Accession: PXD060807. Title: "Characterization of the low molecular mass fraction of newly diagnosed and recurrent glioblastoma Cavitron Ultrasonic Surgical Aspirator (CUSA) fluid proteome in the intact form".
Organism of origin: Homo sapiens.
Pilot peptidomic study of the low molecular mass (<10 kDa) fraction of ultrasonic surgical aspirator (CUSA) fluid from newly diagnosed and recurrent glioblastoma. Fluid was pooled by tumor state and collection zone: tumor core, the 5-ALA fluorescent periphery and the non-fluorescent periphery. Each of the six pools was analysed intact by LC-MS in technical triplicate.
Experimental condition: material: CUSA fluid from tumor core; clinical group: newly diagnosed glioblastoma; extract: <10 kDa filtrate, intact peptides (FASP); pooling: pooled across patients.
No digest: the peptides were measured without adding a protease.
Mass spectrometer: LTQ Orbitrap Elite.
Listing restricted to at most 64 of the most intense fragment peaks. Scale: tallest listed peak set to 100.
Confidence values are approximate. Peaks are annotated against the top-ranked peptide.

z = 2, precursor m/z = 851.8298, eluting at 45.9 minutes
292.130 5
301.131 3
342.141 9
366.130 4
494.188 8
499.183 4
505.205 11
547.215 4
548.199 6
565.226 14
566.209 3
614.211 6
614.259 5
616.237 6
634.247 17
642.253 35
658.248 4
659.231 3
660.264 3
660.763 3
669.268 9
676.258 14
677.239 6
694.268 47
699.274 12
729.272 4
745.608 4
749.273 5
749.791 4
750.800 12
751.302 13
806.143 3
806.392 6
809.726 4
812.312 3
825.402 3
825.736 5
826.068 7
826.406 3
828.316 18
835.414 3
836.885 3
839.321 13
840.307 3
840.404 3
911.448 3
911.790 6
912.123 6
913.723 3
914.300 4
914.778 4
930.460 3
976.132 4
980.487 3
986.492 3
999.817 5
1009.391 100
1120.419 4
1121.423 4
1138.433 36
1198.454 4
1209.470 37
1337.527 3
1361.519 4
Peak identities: 342.141 y3 +HGE | 505.205 y4 +Y | 634.247 y5 +E | 749.273 y6 +D | 1009.391 y8 +YP | 1138.433 y9 +E | 1209.470 y10 +A | 1337.527 y11 +Q | 669.268 y11^2 | 750.800 y12^2 +Y | 366.130 b3 +SDY | 494.188 b4 +Q | 565.226 b5 +A | 694.268 b6 +E | 1198.454 b10 | 1361.519 b11 +Y | 749.791 b12^2 +H | 616.237 y5-H2O | 828.316 y7-H2O | 1120.419 y9-H2O | 660.264 y11-H2O^2 | 547.215 b5-H2O | 548.199 b5-NH3 | 676.258 b6-H2O | 677.239 b6-NH3 | 839.321 b7-H2O | 840.307 b7-NH3 | 292.130 int(YQ) | 301.131 int(YH) | 642.253 int(PDEYH) | 699.274 int(PDEYHG) | 660.763 y11-H2O^2 13C | 751.302 y12^2 13C | 1121.423 y9-H2O 13C
Best candidate: SDYQAEYPDEYHGE 99%
Molecular formula: C74H95N17O30
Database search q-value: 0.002
Measured neutral mass: 1701.645 Da
Order taken from the database: S1-D2, Y7-P8, G13-E14